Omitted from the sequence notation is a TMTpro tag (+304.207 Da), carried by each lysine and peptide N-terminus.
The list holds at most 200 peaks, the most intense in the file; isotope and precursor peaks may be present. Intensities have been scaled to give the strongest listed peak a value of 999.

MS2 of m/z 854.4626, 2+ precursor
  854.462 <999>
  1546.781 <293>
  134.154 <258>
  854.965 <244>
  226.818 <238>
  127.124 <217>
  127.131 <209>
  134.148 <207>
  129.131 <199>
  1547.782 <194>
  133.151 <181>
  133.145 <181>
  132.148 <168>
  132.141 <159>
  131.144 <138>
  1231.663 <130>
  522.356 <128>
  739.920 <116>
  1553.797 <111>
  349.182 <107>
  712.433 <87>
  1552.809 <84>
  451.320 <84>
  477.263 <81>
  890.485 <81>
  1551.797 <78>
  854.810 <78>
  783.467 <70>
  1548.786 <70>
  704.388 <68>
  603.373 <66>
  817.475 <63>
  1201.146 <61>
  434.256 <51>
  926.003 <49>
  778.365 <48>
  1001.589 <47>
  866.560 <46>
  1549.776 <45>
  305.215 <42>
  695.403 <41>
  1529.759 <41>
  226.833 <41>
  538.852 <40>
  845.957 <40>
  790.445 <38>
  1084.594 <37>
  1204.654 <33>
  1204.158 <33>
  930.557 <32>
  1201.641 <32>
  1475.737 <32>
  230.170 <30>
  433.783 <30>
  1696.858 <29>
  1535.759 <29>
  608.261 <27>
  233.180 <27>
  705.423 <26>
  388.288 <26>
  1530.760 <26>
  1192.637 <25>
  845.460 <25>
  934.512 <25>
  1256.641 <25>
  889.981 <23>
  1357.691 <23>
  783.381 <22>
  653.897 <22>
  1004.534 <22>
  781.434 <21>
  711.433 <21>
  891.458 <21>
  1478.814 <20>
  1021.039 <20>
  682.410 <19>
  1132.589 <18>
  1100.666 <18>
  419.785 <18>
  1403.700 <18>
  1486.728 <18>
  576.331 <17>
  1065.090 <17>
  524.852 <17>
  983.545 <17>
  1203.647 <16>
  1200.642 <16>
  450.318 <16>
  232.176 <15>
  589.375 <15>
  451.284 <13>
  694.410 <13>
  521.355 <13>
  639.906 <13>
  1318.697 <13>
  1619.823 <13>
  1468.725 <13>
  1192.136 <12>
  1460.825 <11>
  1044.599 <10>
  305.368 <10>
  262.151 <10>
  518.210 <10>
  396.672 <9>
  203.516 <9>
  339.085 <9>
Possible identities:
#1 GDVQLIAVSGDSSR - 0.99
PTMs: only the fixed ones
Formula: C65[13C]7H123N19[15N]2O26
Calculated monoisotopic mass: 1706.9124 Da
Mass error: -1.0 ppm
Matched intensity: 55%
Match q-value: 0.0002
Source protein: Thiol:disulfide interchange protein tlpA (resA, Q6MJ38)
Species: Bdellovibrio bacteriovorus
Observed mass: 1706.911 Da
Peak identities:
tag reporter 127.124
tag reporter 127.131
tag reporter 129.131
tag reporter 131.144
tag reporter 132.141
tag reporter 132.148
tag reporter 133.145
tag reporter 133.151
tag reporter 134.148
tag reporter 134.154
y2 262.151
cleaved tag 305.215
y3 349.182
b2 477.263
b3 576.331
y6 608.261
b4 704.388
y8 778.365
b5 817.475
p-18^2+ 845.460
p-17^2+ 845.957
p^2+ 854.462
p^2+ 13C 854.965
y9 891.458
b6 930.557
b7 1001.589
y10 1004.534
b8 1100.666
y11 1132.589
y12 1231.663

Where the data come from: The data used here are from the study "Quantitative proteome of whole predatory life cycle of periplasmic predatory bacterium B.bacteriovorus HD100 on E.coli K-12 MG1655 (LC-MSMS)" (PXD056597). This sample is of Bdellovibrio bacteriovorus HD100 origin. Experimental condition: strain: HD100 and K-12 MG1655; material: cell pellet; genotype: wild type; medium: Ca/HEPES buffer. Cleaved with trypsin. The peptides were measured on Orbitrap Fusion Lumos.